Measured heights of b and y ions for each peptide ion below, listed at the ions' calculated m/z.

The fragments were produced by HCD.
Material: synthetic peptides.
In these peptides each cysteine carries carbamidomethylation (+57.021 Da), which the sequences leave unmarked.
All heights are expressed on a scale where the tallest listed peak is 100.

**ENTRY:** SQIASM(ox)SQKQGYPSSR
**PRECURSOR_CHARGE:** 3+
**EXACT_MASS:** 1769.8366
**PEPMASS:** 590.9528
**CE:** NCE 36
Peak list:
1) m/z = 175.119 | h = 8 | label = y1
2) m/z = 216.098 | h = 100 | label = b2
3) m/z = 223.622 | h = 3 | label = y4++
4) m/z = 262.151 | h = 4 | label = y2
5) m/z = 329.182 | h = 12 | label = b3
6) m/z = 349.183 | h = 6 | label = y3
7) m/z = 446.236 | h = 70 | label = y4
8) m/z = 461.741 | h = 5 | label = y8++
9) m/z = 569.286 | h = 9 | label = y10++
10) m/z = 609.299 | h = 11 | label = y5
11) m/z = 634.286 | h = 4 | label = b6
12) m/z = 642.804 | h = 8 | label = y11++
13) m/z = 666.321 | h = 54 | label = y6
14) m/z = 686.320 | h = 19 | label = y12++
15) m/z = 721.319 | h = 4 | label = b7
16) m/z = 721.838 | h = 33 | label = y13++
17) m/z = 778.380 | h = 30 | label = y14++
18) m/z = 794.379 | h = 47 | label = y7
19) m/z = 922.474 | h = 26 | label = y8
20) m/z = 1050.533 | h = 8 | label = y9
21) m/z = 1137.565 | h = 14 | label = y10
//

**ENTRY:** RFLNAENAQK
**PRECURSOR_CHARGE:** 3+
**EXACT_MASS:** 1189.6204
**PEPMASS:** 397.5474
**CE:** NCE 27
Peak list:
1) m/z = 147.113 | h = 13 | label = y1
2) m/z = 266.156 | h = 6 | label = b4++
3) m/z = 275.171 | h = 11 | label = y2
4) m/z = 304.177 | h = 74 | label = b2
5) m/z = 330.669 | h = 3 | label = y6++
6) m/z = 346.208 | h = 25 | label = y3
7) m/z = 417.261 | h = 74 | label = b3
8) m/z = 444.233 | h = 4 | label = y8++
9) m/z = 460.251 | h = 82 | label = y4
10) m/z = 531.304 | h = 100 | label = b4
11) m/z = 589.294 | h = 36 | label = y5
12) m/z = 602.341 | h = 64 | label = b5
13) m/z = 660.331 | h = 23 | label = y6
14) m/z = 731.383 | h = 8 | label = b6
15) m/z = 774.374 | h = 4 | label = y7
//

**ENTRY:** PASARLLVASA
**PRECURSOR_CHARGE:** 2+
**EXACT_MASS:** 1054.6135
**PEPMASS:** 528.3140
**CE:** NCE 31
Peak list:
1) m/z = 169.097 | h = 33 | label = b2
2) m/z = 177.087 | h = 100 | label = y2
3) m/z = 248.124 | h = 21 | label = y3
4) m/z = 256.129 | h = 6 | label = b3
5) m/z = 298.679 | h = 7 | label = b6++
6) m/z = 347.193 | h = 5 | label = y4
7) m/z = 355.221 | h = 60 | label = b7++
8) m/z = 400.753 | h = 3 | label = y8++
9) m/z = 404.756 | h = 82 | label = b8++
10) m/z = 440.274 | h = 71 | label = b9++
11) m/z = 460.277 | h = 1 | label = y5
12) m/z = 483.267 | h = 6 | label = b5
13) m/z = 483.790 | h = 28 | label = b10++
14) m/z = 596.352 | h = 9 | label = b6
15) m/z = 709.436 | h = 51 | label = b7
16) m/z = 729.462 | h = 4 | label = y7
17) m/z = 800.499 | h = 6 | label = y8
18) m/z = 808.504 | h = 75 | label = b8
19) m/z = 879.541 | h = 82 | label = b9
20) m/z = 887.531 | h = 53 | label = y9
21) m/z = 958.568 | h = 32 | label = y10
22) m/z = 966.573 | h = 6 | label = b10
//

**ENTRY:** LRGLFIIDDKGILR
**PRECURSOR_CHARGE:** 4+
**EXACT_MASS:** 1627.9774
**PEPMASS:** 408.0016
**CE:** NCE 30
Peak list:
1) m/z = 175.119 | h = 13 | label = y1
2) m/z = 270.192 | h = 6 | label = b2
3) m/z = 288.203 | h = 10 | label = y2
4) m/z = 293.705 | h = 16 | label = y5++
5) m/z = 327.214 | h = 9 | label = b3
6) m/z = 351.219 | h = 49 | label = y6++
7) m/z = 401.287 | h = 8 | label = y3
8) m/z = 408.732 | h = 79 | label = y7++
9) m/z = 440.298 | h = 52 | label = b4
10) m/z = 458.309 | h = 68 | label = y4
11) m/z = 465.274 | h = 90 | label = y8++
12) m/z = 521.816 | h = 17 | label = y9++
13) m/z = 586.404 | h = 24 | label = y5
14) m/z = 587.366 | h = 100 | label = b5
15) m/z = 595.351 | h = 2 | label = y10++
16) m/z = 700.450 | h = 20 | label = b6
17) m/z = 701.430 | h = 26 | label = y6
18) m/z = 816.457 | h = 47 | label = y7
19) m/z = 929.541 | h = 6 | label = y8
//